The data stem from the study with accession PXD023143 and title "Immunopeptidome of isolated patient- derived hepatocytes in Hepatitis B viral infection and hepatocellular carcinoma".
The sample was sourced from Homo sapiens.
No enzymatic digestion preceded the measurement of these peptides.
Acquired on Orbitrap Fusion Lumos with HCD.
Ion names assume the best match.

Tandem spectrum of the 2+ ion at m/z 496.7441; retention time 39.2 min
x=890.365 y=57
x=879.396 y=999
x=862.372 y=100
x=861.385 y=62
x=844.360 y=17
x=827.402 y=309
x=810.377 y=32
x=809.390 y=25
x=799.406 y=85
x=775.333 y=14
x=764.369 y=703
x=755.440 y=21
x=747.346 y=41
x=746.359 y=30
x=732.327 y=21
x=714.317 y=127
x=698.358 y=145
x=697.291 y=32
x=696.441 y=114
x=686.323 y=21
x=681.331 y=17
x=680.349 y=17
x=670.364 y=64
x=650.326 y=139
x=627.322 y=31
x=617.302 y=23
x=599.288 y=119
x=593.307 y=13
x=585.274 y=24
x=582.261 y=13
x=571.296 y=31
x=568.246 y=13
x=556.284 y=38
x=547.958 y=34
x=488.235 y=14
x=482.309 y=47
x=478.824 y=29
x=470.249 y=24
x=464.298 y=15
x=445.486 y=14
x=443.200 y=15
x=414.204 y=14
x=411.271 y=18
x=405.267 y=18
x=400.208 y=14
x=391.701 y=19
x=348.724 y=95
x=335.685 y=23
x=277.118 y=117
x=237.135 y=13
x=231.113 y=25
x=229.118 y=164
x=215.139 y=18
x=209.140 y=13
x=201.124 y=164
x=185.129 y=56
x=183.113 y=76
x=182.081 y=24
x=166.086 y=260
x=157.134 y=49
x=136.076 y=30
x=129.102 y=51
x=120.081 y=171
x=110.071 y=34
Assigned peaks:
- 166.09: y1+ +F
- 593.31: y5+
- 650.33: y6+ +G
- 764.37: y7+ +N
- 879.40: y8+ +D
- 229.12: b2+ +ID
- 556.28: b5+ +NGR
- 627.32: b6+ +A
- 698.36: b7+ +A
- 827.40: b8+ +E
- 414.20: b8++
- 277.12: y2-H2O+
- 746.36: y7-H2O+
- 747.35: y7-NH3+
- 861.39: y8-H2O+
- 862.37: y8-NH3+
- 680.35: b7-H2O+
- 681.33: b7-NH3+
- 809.39: b8-H2O+
- 810.38: b8-NH3+
- 201.12: a2+
- 670.36: a7+
- 799.41: a8+
- 488.24: p-NH3++
- 443.20: internal-DNGR
- 120.08: immonium F
Possible identities:
* IDNGRAAEF (0.99)
Chemical formula: C42H65N13O15 | Precursor error: +1.3 ppm | Cleavages seen: 8 of 8 | Residues whose order the peaks leave open: none